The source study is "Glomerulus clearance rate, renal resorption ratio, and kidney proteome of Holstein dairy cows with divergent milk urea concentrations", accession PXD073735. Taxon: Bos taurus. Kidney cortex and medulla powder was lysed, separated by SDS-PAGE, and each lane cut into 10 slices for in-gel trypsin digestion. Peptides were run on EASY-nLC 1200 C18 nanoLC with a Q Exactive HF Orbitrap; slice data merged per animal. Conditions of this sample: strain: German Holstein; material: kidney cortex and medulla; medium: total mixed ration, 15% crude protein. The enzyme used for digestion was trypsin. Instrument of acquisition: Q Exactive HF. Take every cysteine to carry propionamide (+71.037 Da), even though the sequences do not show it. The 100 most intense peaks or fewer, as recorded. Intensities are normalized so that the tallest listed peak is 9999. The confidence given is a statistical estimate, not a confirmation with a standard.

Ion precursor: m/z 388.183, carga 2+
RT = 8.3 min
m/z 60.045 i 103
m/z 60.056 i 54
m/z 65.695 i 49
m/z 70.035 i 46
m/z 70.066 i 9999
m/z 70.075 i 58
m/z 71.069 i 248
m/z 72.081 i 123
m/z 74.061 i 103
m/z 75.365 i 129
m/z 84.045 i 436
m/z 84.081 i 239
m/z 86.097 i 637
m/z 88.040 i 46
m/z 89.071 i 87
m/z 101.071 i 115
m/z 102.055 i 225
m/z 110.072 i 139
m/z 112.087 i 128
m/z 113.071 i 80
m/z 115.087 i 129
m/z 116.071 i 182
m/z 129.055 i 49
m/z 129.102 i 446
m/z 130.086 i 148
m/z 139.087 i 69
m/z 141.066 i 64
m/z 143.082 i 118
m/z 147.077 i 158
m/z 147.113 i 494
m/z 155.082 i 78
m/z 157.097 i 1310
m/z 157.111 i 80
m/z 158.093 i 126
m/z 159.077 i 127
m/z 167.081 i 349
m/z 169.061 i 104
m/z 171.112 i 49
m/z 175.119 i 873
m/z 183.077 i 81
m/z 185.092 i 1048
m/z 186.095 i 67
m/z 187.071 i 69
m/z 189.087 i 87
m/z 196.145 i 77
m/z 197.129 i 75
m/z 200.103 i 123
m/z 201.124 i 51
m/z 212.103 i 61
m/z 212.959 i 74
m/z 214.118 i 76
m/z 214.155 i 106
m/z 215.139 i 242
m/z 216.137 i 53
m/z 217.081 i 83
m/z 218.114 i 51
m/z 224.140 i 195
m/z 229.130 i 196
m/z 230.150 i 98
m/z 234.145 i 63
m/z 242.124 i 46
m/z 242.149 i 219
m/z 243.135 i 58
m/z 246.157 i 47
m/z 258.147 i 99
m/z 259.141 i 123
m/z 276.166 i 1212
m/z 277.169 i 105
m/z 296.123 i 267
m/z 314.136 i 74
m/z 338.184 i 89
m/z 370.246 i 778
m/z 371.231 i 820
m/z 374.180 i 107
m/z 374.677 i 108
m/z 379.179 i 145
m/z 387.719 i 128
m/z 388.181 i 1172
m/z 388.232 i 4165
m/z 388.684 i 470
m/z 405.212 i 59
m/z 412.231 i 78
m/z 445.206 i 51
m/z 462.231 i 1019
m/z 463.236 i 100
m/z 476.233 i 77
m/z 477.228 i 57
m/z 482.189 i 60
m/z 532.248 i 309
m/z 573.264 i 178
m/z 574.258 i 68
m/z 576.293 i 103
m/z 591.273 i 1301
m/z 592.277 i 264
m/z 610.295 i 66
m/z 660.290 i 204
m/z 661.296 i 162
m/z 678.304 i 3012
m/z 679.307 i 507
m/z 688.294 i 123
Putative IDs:
1) PSEGETR - high
Formula: C30H50N10O14; Calculated monoisotopic mass: 774.3508 Da; Matched intensity: 67%; Cleavages seen: 6 of 6; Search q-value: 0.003; Measured neutral mass: 774.351 Da; Order not shown by the fragments: none
Annotation: 175.12 (y1 +R); 276.17 (y2 +T); 405.21 (y3 +E); 462.23 (y4 +G); 591.27 (y5 +E); 678.30 (y6 +S); 185.09 (b2 +PS); 314.14 (b3 +E); 158.09 (y1-NH3); 259.14 (y2-NH3); 445.21 (y4-NH3); 573.26 (y5-H2O); 660.29 (y6-H2O); 167.08 (b2-H2O); 296.12 (b3-H2O); 482.19 (b5-H2O); 157.10 (a2); 379.18 (prec-H2O++); 388.18 (prec++); 159.08 (internal-EG-CO); 169.06 (internal-EG-H2O); 187.07 (internal-EG); 189.09 (internal-SE-CO); 217.08 (internal-SE); 60.05 (Imm-S); 70.07 (Imm-P); 74.06 (Imm-T); 84.05 (Imm-E-H2O); 102.06 (Imm-E); 112.09 (Imm-R-NH3); 71.07 (Imm-P isotope); 186.10 (b2 isotope); 277.17 (y2 isotope); 388.68 (prec++ isotope); 463.24 (y4 isotope); 592.28 (y5 isotope); 661.30 (y6-H2O isotope); 679.31 (y6 isotope)